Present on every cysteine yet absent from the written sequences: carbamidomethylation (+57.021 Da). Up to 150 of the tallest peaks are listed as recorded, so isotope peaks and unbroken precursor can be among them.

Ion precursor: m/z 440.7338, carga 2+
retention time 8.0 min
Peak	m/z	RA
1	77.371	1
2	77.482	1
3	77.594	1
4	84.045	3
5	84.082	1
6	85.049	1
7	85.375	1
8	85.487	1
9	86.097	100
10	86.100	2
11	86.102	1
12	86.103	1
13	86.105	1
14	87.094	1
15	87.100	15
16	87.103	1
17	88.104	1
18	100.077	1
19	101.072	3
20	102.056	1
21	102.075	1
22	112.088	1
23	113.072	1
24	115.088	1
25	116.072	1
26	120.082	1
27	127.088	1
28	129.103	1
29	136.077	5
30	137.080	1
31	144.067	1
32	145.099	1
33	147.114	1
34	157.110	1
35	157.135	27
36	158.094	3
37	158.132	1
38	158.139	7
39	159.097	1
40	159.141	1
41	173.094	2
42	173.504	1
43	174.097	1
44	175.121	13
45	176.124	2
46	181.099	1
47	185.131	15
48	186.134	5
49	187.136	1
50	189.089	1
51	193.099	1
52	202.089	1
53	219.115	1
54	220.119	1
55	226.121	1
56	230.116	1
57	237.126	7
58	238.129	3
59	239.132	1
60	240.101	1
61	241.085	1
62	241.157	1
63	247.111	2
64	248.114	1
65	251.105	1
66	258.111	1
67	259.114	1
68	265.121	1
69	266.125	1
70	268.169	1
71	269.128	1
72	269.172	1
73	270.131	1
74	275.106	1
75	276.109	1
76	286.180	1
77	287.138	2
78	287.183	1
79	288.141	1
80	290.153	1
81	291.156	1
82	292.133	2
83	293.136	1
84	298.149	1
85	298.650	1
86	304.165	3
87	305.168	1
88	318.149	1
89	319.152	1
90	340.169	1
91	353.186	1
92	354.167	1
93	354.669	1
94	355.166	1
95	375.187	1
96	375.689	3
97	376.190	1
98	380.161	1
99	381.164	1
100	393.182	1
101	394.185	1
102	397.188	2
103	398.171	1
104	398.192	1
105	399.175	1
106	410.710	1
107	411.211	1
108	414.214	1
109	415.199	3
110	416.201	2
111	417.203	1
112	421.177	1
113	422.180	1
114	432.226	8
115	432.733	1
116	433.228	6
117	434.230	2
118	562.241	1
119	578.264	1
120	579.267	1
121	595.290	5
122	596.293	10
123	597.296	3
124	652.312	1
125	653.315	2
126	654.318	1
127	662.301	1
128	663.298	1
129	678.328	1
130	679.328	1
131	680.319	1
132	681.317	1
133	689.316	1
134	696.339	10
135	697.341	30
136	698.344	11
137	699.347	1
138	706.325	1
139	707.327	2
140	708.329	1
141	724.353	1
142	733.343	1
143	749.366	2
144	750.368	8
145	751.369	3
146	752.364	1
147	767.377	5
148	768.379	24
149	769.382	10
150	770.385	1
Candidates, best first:
1. IATYQER (near certain, 99%)
Formula: C38H61N11O13
Explained intensity: 57%
Cleavages seen: 6 of 6
Precursor neutral mass: 879.453 Da
Fragment matches: 84.045 is imm(E-H2O), 85.049 is imm(E-H2O) isotope, 86.097 is imm(L/I), 101.072 is imm(Q), 102.056 is imm(E), 102.075 is imm(Q) isotope, 112.088 is imm(R-NH3), 136.077 is imm(Y), 137.080 is imm(Y) isotope, 145.099 is AT-CO internal, 157.110 is y1-H2O+, 157.135 is a2+, 158.094 is y1-NH3+, 158.139 is a2+ isotope, 159.097 is y1-NH3+ isotope, 159.141 is a2+ 2nd isotope, 173.094 is AT internal, 174.097 is AT internal isotope, 175.121 is y1+, 176.124 is y1+ isotope, 185.131 is b2+, 186.134 is b2+ isotope, 187.136 is b2+ 2nd isotope, 230.116 is QE-CO internal, 237.126 is TY-CO internal, 240.101 is QE-H2O internal, 247.111 is TY-H2O internal, 258.111 is QE internal, 259.114 is QE internal isotope, 265.121 is TY internal, 268.169 is b3-H2O+, 286.180 is b3+, 287.138 is y2-NH3+, 288.141 is y2-NH3+ isotope, 292.133 is YQ internal, 298.149 is y4++, 304.165 is y2+, 305.168 is y2+ isotope, 375.187 is y6-H2O++, 393.182 is TYQ internal, 414.214 is y3-H2O+, 415.199 is y3-NH3+, 421.177 is YQE internal, 432.226 is y3+, 578.264 is y4-NH3+, 595.290 is y4+, 678.328 is y5-H2O+, 689.316 is b6-NH3+, 696.339 is y5+, 749.366 is y6-H2O+, 767.377 is y6+

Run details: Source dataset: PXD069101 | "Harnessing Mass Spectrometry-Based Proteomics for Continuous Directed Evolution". The origin of the sample is Saccharomyces cerevisiae. Conditions of this sample: method: nano C18 LC, Orbitrap Fusion DDA, label-free. Digestion was done with trypsin. The fragmentation method was HCD.